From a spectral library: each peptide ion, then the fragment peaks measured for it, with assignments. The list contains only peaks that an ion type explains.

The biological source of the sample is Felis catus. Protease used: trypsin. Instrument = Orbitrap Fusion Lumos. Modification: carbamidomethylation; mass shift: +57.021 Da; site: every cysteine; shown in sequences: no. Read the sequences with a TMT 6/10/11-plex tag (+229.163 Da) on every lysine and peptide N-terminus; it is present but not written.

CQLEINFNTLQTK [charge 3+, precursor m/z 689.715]
101.07 <3> [immonium Q]
102.05 <4> [immonium E]
120.08 <23> [immonium F]
187.14 <5> [int(TL-28)]
197.13 <3> [int(TL-18)]
198.09 <3> [int(NT-18)]
215.14 <3> [int(TL)]
216.10 <8> [int(NT)]
228.13 <5> [int(IN)]
230.17 <17> [whole tag]
234.12 <7> [int(NF-28)]
262.12 <9> [int(NF)]
294.19 <9> [y(3)-18^2]
345.15 <5> [int(FNT-18)]
363.16 <3> [int(FNT)]
376.27 <40> [y(1)]
390.20 <8> [b(1)]
401.26 <3> [y(5)-18^2]
459.31 <4> [y(2)-18]
477.32 <65> [y(2)]
518.26 <20> [b(2)]
587.37 <12> [y(3)-18]
588.35 <18> [y(3)-17]
603.35 <6> [a(3)]
605.38 <64> [y(3)]
631.34 <27> [b(3)]
700.45 <3> [y(4)-18]
718.46 <25> [y(4)]
732.39 <8> [a(4)]
760.38 <100> [b(4)]
801.50 <3> [y(5)-18]
819.51 <14> [y(5)]
845.47 <5> [a(5)]
873.47 <47> [b(5)]
915.55 <4> [y(6)-18]
916.53 <5> [y(6)-17]
933.55 <6> [y(6)]
959.51 <6> [a(6)]
987.51 <59> [b(6)]
1106.58 <4> [a(7)]
1134.58 <13> [b(7)]
1231.60 <4> [b(8)-17]
1248.62 <6> [b(8)]
1331.65 <4> [b(9)-18]
Assignment confidence: 99%

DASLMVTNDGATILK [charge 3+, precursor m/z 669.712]
104.05 <9> [immonium M]
201.12 <3> [int(SL)]
212.10 <2> [int(GAT-18)]
216.10 <5> [int(TN)]
230.08 <7> [int(ND)]
230.11 <2> [int(GAT)]
230.17 <17> [whole tag]
287.10 <4> [int(NDG)]
331.12 <8> [int(TND)]
345.20 <4> [b(1)]
376.27 <53> [y(1)]
388.14 <3> [int(TNDG)]
416.23 <4> [b(2)]
430.19 <3> [int(VTND)]
485.25 <2> [b(3)-18]
489.36 <100> [y(2)]
503.26 <18> [b(3)]
588.35 <7> [a(4)]
598.34 <6> [b(4)-18]
602.44 <33> [y(3)]
616.35 <60> [b(4)]
703.49 <36> [y(4)]
719.39 <7> [a(5)]
747.39 <94> [b(5)]
774.52 <6> [y(5)]
813.54 <3> [y(6)-18]
818.46 <4> [a(6)]
831.55 <14> [y(6)]
846.46 <61> [b(6)]
928.57 <2> [y(7)-18]
929.49 <7> [b(7)-18]
946.57 <5> [y(7)]
947.50 <16> [b(7)]
1060.62 <4> [y(8)]
1061.54 <3> [b(8)]
1176.57 <5> [b(9)]
1233.59 <3> [b(10)]
1304.62 <3> [b(11)]
1387.66 <5> [b(12)-18]
Assignment confidence: 99%

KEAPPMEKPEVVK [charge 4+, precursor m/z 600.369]
227.10 <7> [int(PE)]
230.17 <85> [whole tag]
294.22 <8> [b(1)^2]
358.74 <88> [b(2)^2]
376.27 <52> [y(1)]
394.26 <97> [b(3)^2]
442.78 <37> [b(4)^2]
475.34 <28> [y(2)]
533.66 <35> [b(8)^3]
537.99 <34> [y(10)^3]
556.83 <10> [b(6)^2]
574.41 <28> [y(3)]
579.39 <29> [y(6)^2]
595.86 <13> [precursor-18^4]
596.12 <9> [precursor-17^4]
609.02 <37> [b(10)^3]
621.35 <16> [b(7)^2]
642.04 <19> [b(11)^3]
643.91 <13> [y(7)^2]
675.07 <13> [b(12)^3]
703.46 <11> [y(4)]
709.43 <12> [y(8)^2]
716.47 <25> [b(2)]
757.95 <87> [y(9)^2]
759.51 <10> [a(3)]
787.51 <37> [b(3)]
799.98 <15> [b(8)^2]
800.51 <100> [y(5)]
806.48 <99> [y(10)^2]
812.45 <7> [int(PPMEK)]
842.00 <12> [y(11)^2]
962.56 <9> [b(11)^2]
Assignment confidence: 99%

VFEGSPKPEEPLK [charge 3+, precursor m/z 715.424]
120.08 <12> [immonium F]
230.17 <100> [whole tag]
301.24 <13> [a(1)]
329.24 <20> [b(1)]
376.27 <57> [y(1)]
586.41 <34> [y(3)]
602.36 <37> [b(7)^2]
698.43 <36> [y(8)^2]
749.40 <26> [b(5)]
770.46 <21> [y(10)^2]
834.98 <17> [y(11)^2]
908.51 <32> [y(12)^2]
941.55 <39> [y(6)]
Assignment confidence: 98%

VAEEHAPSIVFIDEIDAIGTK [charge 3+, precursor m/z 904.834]
110.07 <14> [immonium H]
120.08 <5> [immonium F]
167.08 <5> [int(PS-18)]
185.09 <11> [int(PS)]
229.12 <4> [int(ID)]
230.17 <23> [whole tag]
245.08 <5> [int(DE)]
247.14 <5> [int(VF)]
280.16 <13> [int(PSI-18)]
298.17 <15> [int(PSI)]
329.24 <7> [b(1)]
358.16 <5> [int(IDE)]
376.19 <4> [int(FID)]
376.27 <32> [y(1)]
389.21 <4> [b(5)-18^2]
397.24 <12> [int(PSIV)]
398.21 <61> [b(5)^2]
400.27 <5> [b(2)]
433.73 <58> [b(6)^2]
477.32 <20> [y(2)]
482.26 <12> [b(7)^2]
516.33 <5> [y(3)-18]
516.77 <46> [b(8)-18^2]
525.77 <54> [b(8)^2]
529.32 <18> [b(3)]
534.34 <100> [y(3)]
544.31 <6> [int(PSIVF)]
573.31 <52> [b(9)-18^2]
582.32 <35> [b(9)^2]
630.37 <6> [a(4)]
631.85 <70> [b(10)^2]
647.43 <34> [y(4)]
658.36 <48> [b(4)]
705.38 <33> [b(11)^2]
718.46 <46> [y(5)]
761.93 <9> [b(12)^2]
767.42 <15> [a(5)]
795.42 <59> [b(5)]
815.48 <4> [y(6)-18]
819.44 <24> [b(13)^2]
833.49 <50> [y(6)]
838.46 <10> [a(6)]
866.45 <90> [b(6)]
883.96 <13> [b(14)^2]
946.57 <16> [y(7)]
998.01 <11> [b(16)^2]
1050.54 <4> [b(8)]
1075.62 <13> [y(8)]
1163.62 <7> [b(9)]
1190.64 <23> [y(9)]
1262.69 <8> [b(10)]
1303.72 <11> [y(10)]
1450.79 <12> [y(11)]
Assignment confidence: 99%

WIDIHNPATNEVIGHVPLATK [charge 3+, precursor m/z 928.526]
110.07 <37> [immonium H]
159.09 <15> [immonium W]
230.17 <49> [whole tag]
376.28 <98> [y(1)]
416.25 <9> [b(1)]
477.32 <13> [y(2)]
504.78 <16> [b(6)^2]
529.33 <12> [b(2)]
548.36 <14> [y(3)]
644.36 <16> [b(3)]
757.44 <18> [b(4)]
758.50 <100> [y(5)]
760.88 <13> [b(11)^2]
761.39 <21> [b(11)^2 iso1]
857.57 <12> [y(6)]
894.50 <14> [b(5)]
1008.55 <18> [b(6)]
Assignment confidence: 99%